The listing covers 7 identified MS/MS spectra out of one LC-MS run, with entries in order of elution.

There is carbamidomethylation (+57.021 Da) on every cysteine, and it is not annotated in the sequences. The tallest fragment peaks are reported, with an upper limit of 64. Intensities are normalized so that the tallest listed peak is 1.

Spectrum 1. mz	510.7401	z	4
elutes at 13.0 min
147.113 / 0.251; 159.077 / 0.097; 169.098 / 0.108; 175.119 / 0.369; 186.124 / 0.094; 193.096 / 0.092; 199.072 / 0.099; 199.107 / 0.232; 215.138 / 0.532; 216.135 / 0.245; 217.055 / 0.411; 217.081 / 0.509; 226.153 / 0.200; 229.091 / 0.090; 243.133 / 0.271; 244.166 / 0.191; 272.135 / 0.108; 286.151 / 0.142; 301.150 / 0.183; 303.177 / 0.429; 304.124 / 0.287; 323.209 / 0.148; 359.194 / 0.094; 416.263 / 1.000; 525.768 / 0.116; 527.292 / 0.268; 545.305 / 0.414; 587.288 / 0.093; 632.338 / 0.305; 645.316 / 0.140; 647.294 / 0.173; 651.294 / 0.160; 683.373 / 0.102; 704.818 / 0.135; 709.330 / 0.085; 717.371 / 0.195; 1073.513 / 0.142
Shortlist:
- KGDHRAPGTEEDDSELQR (90%)
Precursor mass error: +0.4 ppm
Peak assignments:
147.113 / 0.251 none; 159.077 / 0.097 int GT; 169.098 / 0.108 b2-17; 175.119 / 0.369 y1; 186.124 / 0.094 b2; 193.096 / 0.092 none; 199.072 / 0.099 int SE-18; 199.107 / 0.232 none; 215.138 / 0.532 int EL-28; 216.135 / 0.245 none; 217.055 / 0.411 none; 217.081 / 0.509 int SE; 226.153 / 0.200 none; 229.091 / 0.090 none; 243.133 / 0.271 int EL; 244.166 / 0.191 none; 272.135 / 0.108 none; 286.151 / 0.142 y2-17; 301.150 / 0.183 b3; 303.177 / 0.429 y2; 304.124 / 0.287 none; 323.209 / 0.148 none; 359.194 / 0.094 none; 416.263 / 1.000 y3; 525.768 / 0.116 none; 527.292 / 0.268 y4-18; 545.305 / 0.414 y4; 587.288 / 0.093 none; 632.338 / 0.305 y5; 645.316 / 0.140 none; 647.294 / 0.173 b12^2+; 651.294 / 0.160 none; 683.373 / 0.102 none; 704.818 / 0.135 none; 709.330 / 0.085 none; 717.371 / 0.195 none; 1073.513 / 0.142 none

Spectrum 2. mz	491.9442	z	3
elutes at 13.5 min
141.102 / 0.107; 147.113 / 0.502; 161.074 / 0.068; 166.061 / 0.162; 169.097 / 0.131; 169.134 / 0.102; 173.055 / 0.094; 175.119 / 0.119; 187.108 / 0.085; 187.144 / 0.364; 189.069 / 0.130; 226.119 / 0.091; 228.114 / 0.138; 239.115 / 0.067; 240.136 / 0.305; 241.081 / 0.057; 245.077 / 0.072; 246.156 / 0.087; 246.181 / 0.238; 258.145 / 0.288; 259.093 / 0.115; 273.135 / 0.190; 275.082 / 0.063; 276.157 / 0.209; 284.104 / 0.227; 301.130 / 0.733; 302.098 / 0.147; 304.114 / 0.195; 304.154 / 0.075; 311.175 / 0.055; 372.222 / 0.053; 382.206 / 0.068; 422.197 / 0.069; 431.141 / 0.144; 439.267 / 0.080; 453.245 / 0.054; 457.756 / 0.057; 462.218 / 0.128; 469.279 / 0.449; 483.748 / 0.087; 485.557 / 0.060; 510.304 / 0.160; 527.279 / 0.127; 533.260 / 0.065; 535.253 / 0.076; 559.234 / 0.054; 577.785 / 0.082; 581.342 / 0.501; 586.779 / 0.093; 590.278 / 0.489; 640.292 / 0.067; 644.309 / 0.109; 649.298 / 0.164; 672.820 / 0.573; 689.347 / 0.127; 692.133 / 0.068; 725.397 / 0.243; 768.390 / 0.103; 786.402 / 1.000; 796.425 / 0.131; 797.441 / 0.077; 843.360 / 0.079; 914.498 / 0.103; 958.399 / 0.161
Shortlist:
- KPAAAAAPAGAQPPQK (99%)
Precursor mass error: +0.5 ppm
Peak assignments:
141.102 / 0.107 none; 147.113 / 0.502 y1; 161.074 / 0.068 none; 166.061 / 0.162 none; 169.097 / 0.131 none; 169.134 / 0.102 none; 173.055 / 0.094 none; 175.119 / 0.119 none; 187.108 / 0.085 none; 187.144 / 0.364 none; 189.069 / 0.130 none; 226.119 / 0.091 int PAG; 228.114 / 0.138 none; 239.115 / 0.067 none; 240.136 / 0.305 int PAA; 241.081 / 0.057 none; 245.077 / 0.072 none; 246.156 / 0.087 none; 246.181 / 0.238 none; 258.145 / 0.288 y2-17; 259.093 / 0.115 none; 273.135 / 0.190 none; 275.082 / 0.063 none; 276.157 / 0.209 none; 284.104 / 0.227 none; 301.130 / 0.733 none; 302.098 / 0.147 none; 304.114 / 0.195 none; 304.154 / 0.075 none; 311.175 / 0.055 none; 372.222 / 0.053 y3; 382.206 / 0.068 int PAAAA; 422.197 / 0.069 none; 431.141 / 0.144 none; 439.267 / 0.080 b5; 453.245 / 0.054 int PAAAAA; 457.756 / 0.057 none; 462.218 / 0.128 none; 469.279 / 0.449 y4; 483.748 / 0.087 none; 485.557 / 0.060 none; 510.304 / 0.160 b6; 527.279 / 0.127 none; 533.260 / 0.065 none; 535.253 / 0.076 none; 559.234 / 0.054 none; 577.785 / 0.082 none; 581.342 / 0.501 b7; 586.779 / 0.093 none; 590.278 / 0.489 none; 640.292 / 0.067 none; 644.309 / 0.109 none; 649.298 / 0.164 none; 672.820 / 0.573 none; 689.347 / 0.127 none; 692.133 / 0.068 none; 725.397 / 0.243 y7; 768.390 / 0.103 none; 786.402 / 1.000 none; 796.425 / 0.131 y8; 797.441 / 0.077 none; 843.360 / 0.079 none; 914.498 / 0.103 none; 958.399 / 0.161 none
Another precursor seems to contribute: MGDEEKPVGAGEEK, charge 3, m/z 492.56; its peaks: b2 189.069, y2 276.157, y4 462.218, y5 533.260, y6 590.278, y7 689.347, y8 786.402, y9 914.498

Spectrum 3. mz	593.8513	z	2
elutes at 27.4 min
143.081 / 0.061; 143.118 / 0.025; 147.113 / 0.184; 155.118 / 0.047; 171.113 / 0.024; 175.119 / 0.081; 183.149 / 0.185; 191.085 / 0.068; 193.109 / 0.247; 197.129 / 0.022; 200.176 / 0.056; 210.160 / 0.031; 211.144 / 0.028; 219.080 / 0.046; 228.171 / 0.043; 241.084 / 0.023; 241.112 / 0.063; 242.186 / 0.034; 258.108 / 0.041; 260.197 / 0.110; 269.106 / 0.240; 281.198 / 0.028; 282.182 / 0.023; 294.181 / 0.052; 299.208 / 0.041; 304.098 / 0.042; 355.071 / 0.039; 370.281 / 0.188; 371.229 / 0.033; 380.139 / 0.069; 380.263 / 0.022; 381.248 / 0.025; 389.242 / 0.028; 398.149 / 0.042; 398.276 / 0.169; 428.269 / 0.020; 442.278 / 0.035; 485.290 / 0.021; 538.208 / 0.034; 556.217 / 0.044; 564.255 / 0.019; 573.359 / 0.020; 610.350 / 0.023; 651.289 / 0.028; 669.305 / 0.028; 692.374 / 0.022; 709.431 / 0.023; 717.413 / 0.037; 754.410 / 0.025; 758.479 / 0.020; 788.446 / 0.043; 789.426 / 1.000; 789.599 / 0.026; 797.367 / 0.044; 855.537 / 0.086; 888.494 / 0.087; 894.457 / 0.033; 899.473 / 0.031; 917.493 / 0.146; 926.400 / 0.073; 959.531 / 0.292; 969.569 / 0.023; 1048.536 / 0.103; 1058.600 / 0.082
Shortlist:
- KVAVPYSPAVR (99%)
Precursor mass error: +0.9 ppm
Peak assignments:
143.081 / 0.061 none; 143.118 / 0.025 int VA-28; 147.113 / 0.184 none; 155.118 / 0.047 none; 171.113 / 0.024 int VA; 175.119 / 0.081 y1; 183.149 / 0.185 none; 191.085 / 0.068 none; 193.109 / 0.247 none; 197.129 / 0.022 int VP; 200.176 / 0.056 a2; 210.160 / 0.031 b2-18; 211.144 / 0.028 b2-17; 219.080 / 0.046 none; 228.171 / 0.043 b2; 241.084 / 0.023 none; 241.112 / 0.063 none; 242.186 / 0.034 none; 258.108 / 0.041 none; 260.197 / 0.110 none; 269.106 / 0.240 none; 281.198 / 0.028 b3-18; 282.182 / 0.023 b3-17; 294.181 / 0.052 none; 299.208 / 0.041 b3; 304.098 / 0.042 none; 355.071 / 0.039 none; 370.281 / 0.188 a4; 371.229 / 0.033 none; 380.139 / 0.069 none; 380.263 / 0.022 b4-18; 381.248 / 0.025 b4-17; 389.242 / 0.028 none; 398.149 / 0.042 none; 398.276 / 0.169 b4; 428.269 / 0.020 none; 442.278 / 0.035 y4; 485.290 / 0.021 none; 538.208 / 0.034 none; 556.217 / 0.044 none; 564.255 / 0.019 none; 573.359 / 0.020 none; 610.350 / 0.023 none; 651.289 / 0.028 none; 669.305 / 0.028 none; 692.374 / 0.022 y6; 709.431 / 0.023 none; 717.413 / 0.037 none; 754.410 / 0.025 none; 758.479 / 0.020 none; 788.446 / 0.043 none; 789.426 / 1.000 y7; 789.599 / 0.026 none; 797.367 / 0.044 none; 855.537 / 0.086 none; 888.494 / 0.087 y8; 894.457 / 0.033 none; 899.473 / 0.031 none; 917.493 / 0.146 none; 926.400 / 0.073 none; 959.531 / 0.292 y9; 969.569 / 0.023 none; 1048.536 / 0.103 none; 1058.600 / 0.082 y10
Another precursor seems to contribute: HMEASLQELK, charge 2, m/z 593.30; its peaks: y1 147.113, y2 260.197, b2 269.106, y3 389.242, b3 398.149, b5 556.217, b6 669.305, y6 717.413, y7 788.446, b7 797.367, y8 917.493, b8 926.400, y9 1048.536

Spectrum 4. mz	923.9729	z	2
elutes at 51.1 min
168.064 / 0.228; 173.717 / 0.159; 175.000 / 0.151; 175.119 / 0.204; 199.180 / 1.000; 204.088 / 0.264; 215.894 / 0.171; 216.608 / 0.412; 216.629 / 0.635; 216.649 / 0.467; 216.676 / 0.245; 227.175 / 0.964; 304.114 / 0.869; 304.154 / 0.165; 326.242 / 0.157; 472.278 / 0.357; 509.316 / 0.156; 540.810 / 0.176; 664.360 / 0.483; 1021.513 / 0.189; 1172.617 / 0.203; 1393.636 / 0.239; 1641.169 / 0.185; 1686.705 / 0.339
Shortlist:
- ILVQNEEDEISTTVTR (90%)
Precursor mass error: -0.4 ppm
Peak assignments:
168.064 / 0.228 none; 173.717 / 0.159 none; 175.000 / 0.151 none; 175.119 / 0.204 y1; 199.180 / 1.000 a2; 204.088 / 0.264 none; 215.894 / 0.171 none; 216.608 / 0.412 none; 216.629 / 0.635 none; 216.649 / 0.467 none; 216.676 / 0.245 none; 227.175 / 0.964 b2; 304.114 / 0.869 none; 304.154 / 0.165 none; 326.242 / 0.157 b3; 472.278 / 0.357 none; 509.316 / 0.156 none; 540.810 / 0.176 none; 664.360 / 0.483 y6; 1021.513 / 0.189 y9; 1172.617 / 0.203 none; 1393.636 / 0.239 y12; 1641.169 / 0.185 none; 1686.705 / 0.339 none

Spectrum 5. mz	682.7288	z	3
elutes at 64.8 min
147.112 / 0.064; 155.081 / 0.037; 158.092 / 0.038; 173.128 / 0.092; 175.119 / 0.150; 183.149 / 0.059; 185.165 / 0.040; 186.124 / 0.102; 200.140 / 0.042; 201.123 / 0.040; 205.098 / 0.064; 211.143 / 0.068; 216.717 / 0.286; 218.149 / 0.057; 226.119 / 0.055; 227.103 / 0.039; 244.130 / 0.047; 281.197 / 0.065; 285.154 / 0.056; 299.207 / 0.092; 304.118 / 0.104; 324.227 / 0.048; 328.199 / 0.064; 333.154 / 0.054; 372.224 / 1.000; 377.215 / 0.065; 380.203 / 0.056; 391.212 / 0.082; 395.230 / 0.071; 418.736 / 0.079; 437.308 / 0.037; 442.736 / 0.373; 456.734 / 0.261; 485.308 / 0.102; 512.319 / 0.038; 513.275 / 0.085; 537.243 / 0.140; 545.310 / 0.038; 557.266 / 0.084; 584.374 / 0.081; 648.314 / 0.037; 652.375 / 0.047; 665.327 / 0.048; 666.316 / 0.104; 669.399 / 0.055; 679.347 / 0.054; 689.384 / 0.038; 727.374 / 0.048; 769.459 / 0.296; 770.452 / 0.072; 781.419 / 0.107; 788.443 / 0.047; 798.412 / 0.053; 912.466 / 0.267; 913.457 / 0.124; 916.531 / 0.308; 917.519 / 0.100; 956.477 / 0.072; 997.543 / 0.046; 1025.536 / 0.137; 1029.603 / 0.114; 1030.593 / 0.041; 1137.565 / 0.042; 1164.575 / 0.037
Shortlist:
- GKLPLLLVANAGTAAVGHTDK (90%)
Precursor mass error: +0.6 ppm
Peak assignments:
147.112 / 0.064 y1; 155.081 / 0.037 none; 158.092 / 0.038 none; 173.128 / 0.092 none; 175.119 / 0.150 none; 183.149 / 0.059 none; 185.165 / 0.040 none; 186.124 / 0.102 b2; 200.140 / 0.042 none; 201.123 / 0.040 none; 205.098 / 0.064 none; 211.143 / 0.068 none; 216.717 / 0.286 none; 218.149 / 0.057 none; 226.119 / 0.055 none; 227.103 / 0.039 none; 244.130 / 0.047 y2-18; 281.197 / 0.065 b3-18; 285.154 / 0.056 none; 299.207 / 0.092 b3; 304.118 / 0.104 none; 324.227 / 0.048 none; 328.199 / 0.064 none; 333.154 / 0.054 none; 372.224 / 1.000 none; 377.215 / 0.065 none; 380.203 / 0.056 none; 391.212 / 0.082 none; 395.230 / 0.071 none; 418.736 / 0.079 none; 437.308 / 0.037 none; 442.736 / 0.373 none; 456.734 / 0.261 none; 485.308 / 0.102 none; 512.319 / 0.038 none; 513.275 / 0.085 none; 537.243 / 0.140 none; 545.310 / 0.038 none; 557.266 / 0.084 y5; 584.374 / 0.081 none; 648.314 / 0.037 none; 652.375 / 0.047 none; 665.327 / 0.048 none; 666.316 / 0.104 none; 669.399 / 0.055 none; 679.347 / 0.054 none; 689.384 / 0.038 none; 727.374 / 0.048 y7; 769.459 / 0.296 none; 770.452 / 0.072 none; 781.419 / 0.107 none; 788.443 / 0.047 none; 798.412 / 0.053 y8; 912.466 / 0.267 none; 913.457 / 0.124 none; 916.531 / 0.308 none; 917.519 / 0.100 none; 956.477 / 0.072 y10; 997.543 / 0.046 none; 1025.536 / 0.137 none; 1029.603 / 0.114 none; 1030.593 / 0.041 none; 1137.565 / 0.042 none; 1164.575 / 0.037 none

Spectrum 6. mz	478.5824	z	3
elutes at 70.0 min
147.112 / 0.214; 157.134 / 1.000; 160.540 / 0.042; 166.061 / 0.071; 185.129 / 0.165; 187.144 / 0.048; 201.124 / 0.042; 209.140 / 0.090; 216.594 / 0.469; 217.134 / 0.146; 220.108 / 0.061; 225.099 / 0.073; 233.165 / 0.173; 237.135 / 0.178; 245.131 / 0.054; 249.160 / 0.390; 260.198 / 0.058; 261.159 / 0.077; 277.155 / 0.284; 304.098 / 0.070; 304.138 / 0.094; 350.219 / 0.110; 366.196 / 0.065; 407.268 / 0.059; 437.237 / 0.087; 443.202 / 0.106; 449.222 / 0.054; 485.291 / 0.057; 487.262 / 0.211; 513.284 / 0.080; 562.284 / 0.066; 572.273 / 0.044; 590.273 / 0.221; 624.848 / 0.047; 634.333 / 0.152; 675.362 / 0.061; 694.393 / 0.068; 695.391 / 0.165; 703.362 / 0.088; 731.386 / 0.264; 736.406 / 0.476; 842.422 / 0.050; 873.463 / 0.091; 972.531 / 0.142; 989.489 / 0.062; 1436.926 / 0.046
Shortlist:
- HSFAFIPFSAGPR (99%)
Precursor mass error: +0.1 ppm
Peak assignments:
147.112 / 0.214 none; 157.134 / 1.000 none; 160.540 / 0.042 none; 166.061 / 0.071 none; 185.129 / 0.165 none; 187.144 / 0.048 none; 201.124 / 0.042 none; 209.140 / 0.090 none; 216.594 / 0.469 none; 217.134 / 0.146 none; 220.108 / 0.061 none; 225.099 / 0.073 b2; 233.165 / 0.173 none; 237.135 / 0.178 none; 245.131 / 0.054 none; 249.160 / 0.390 none; 260.198 / 0.058 none; 261.159 / 0.077 none; 277.155 / 0.284 none; 304.098 / 0.070 none; 304.138 / 0.094 none; 350.219 / 0.110 none; 366.196 / 0.065 y7^2+; 407.268 / 0.059 none; 437.237 / 0.087 none; 443.202 / 0.106 b4; 449.222 / 0.054 none; 485.291 / 0.057 none; 487.262 / 0.211 y5; 513.284 / 0.080 none; 562.284 / 0.066 none; 572.273 / 0.044 none; 590.273 / 0.221 b5; 624.848 / 0.047 none; 634.333 / 0.152 y6; 675.362 / 0.061 a6; 694.393 / 0.068 none; 695.391 / 0.165 none; 703.362 / 0.088 b6; 731.386 / 0.264 y7; 736.406 / 0.476 none; 842.422 / 0.050 none; 873.463 / 0.091 none; 972.531 / 0.142 none; 989.489 / 0.062 none; 1436.926 / 0.046 none
Another precursor seems to contribute: ALYIVHPTMFIK, charge 3, m/z 478.27; its peaks: y1 147.112, b2 185.129, y2 260.198, y3 407.268, y6 736.406, y7 873.463, y8 972.531

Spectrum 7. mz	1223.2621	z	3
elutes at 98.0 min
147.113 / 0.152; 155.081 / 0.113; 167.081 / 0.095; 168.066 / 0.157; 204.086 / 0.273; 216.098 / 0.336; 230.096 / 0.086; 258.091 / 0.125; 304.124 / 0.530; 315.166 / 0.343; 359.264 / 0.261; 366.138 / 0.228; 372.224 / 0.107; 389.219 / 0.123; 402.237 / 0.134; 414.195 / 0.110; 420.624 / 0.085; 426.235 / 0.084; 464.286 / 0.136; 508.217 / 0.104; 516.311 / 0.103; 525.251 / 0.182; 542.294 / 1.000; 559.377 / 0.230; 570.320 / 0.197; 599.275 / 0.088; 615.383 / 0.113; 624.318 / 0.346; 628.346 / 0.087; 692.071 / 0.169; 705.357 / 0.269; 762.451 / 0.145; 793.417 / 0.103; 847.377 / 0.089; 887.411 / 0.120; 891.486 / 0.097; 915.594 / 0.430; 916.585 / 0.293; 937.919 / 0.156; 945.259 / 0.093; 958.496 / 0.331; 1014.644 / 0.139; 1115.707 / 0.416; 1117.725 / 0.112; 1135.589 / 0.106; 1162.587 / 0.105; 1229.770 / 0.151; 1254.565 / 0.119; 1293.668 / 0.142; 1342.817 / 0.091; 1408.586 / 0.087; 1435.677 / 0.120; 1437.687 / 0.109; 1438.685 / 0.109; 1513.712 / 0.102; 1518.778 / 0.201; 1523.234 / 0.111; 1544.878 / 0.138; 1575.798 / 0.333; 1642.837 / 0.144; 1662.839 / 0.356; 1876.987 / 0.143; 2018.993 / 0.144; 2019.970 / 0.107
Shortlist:
- CPPGIVPACHNCIDTVTISGPQASMLEFVQQLK (90%)
Precursor mass error: -0.6 ppm
Peak assignments:
147.113 / 0.152 y1; 155.081 / 0.113 none; 167.081 / 0.095 none; 168.066 / 0.157 none; 204.086 / 0.273 none; 216.098 / 0.336 none; 230.096 / 0.086 a2; 258.091 / 0.125 b2; 304.124 / 0.530 none; 315.166 / 0.343 none; 359.264 / 0.261 none; 366.138 / 0.228 none; 372.224 / 0.107 none; 389.219 / 0.123 none; 402.237 / 0.134 none; 414.195 / 0.110 none; 420.624 / 0.085 none; 426.235 / 0.084 none; 464.286 / 0.136 int PPGIV; 508.217 / 0.104 none; 516.311 / 0.103 y4; 525.251 / 0.182 b5; 542.294 / 1.000 none; 559.377 / 0.230 none; 570.320 / 0.197 none; 599.275 / 0.088 none; 615.383 / 0.113 y5; 624.318 / 0.346 b6; 628.346 / 0.087 none; 692.071 / 0.169 none; 705.357 / 0.269 none; 762.451 / 0.145 y6; 793.417 / 0.103 none; 847.377 / 0.089 none; 887.411 / 0.120 b16-18^2+; 891.486 / 0.097 y7; 915.594 / 0.430 none; 916.585 / 0.293 none; 937.919 / 0.156 b17-18^2+; 945.259 / 0.093 none; 958.496 / 0.331 none; 1014.644 / 0.139 none; 1115.707 / 0.416 none; 1117.725 / 0.112 none; 1135.589 / 0.106 none; 1162.587 / 0.105 none; 1229.770 / 0.151 none; 1254.565 / 0.119 none; 1293.668 / 0.142 y11; 1342.817 / 0.091 none; 1408.586 / 0.087 none; 1435.677 / 0.120 none; 1437.687 / 0.109 none; 1438.685 / 0.109 y25^2+; 1513.712 / 0.102 y27-18^2+; 1518.778 / 0.201 y13; 1523.234 / 0.111 none; 1544.878 / 0.138 none; 1575.798 / 0.333 y14; 1642.837 / 0.144 none; 1662.839 / 0.356 y15; 1876.987 / 0.143 y17; 2018.993 / 0.144 none; 2019.970 / 0.107 none

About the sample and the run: The biological material was derived from Bos taurus. Conditions of this sample: material: anterior pituitary; treatment: high plane of nutrition; time: 21 weeks of age. The sample was digested using trypsin. MS/MS on Q Exactive HF, fragmentation by HCD.